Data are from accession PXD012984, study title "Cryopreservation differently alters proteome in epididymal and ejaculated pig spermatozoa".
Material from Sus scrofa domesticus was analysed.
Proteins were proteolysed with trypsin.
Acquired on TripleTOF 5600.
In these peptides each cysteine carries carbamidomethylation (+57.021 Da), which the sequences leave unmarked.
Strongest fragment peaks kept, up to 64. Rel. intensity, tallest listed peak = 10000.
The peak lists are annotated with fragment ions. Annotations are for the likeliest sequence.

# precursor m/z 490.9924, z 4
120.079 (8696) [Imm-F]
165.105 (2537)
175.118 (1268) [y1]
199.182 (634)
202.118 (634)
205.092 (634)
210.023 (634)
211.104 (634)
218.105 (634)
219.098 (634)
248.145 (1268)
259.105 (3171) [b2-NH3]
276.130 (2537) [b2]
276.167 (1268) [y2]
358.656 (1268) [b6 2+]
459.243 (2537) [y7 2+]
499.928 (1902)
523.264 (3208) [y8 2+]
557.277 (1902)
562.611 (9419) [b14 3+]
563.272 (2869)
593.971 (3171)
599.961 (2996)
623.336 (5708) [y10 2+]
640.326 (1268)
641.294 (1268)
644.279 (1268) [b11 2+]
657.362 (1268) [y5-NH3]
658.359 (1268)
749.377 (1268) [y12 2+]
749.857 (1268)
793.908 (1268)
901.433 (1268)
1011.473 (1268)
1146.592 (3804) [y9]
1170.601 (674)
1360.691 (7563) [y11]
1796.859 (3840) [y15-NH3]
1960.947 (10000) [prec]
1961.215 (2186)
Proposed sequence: FQTSHDVTQNEELRTR (secure)
Modifications: none
Molecular formula: C81H129N27O30
Precursor mass error: +0.3 ppm
Explained intensity: 67%
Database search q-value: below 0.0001
Observed mass: 1959.940 Da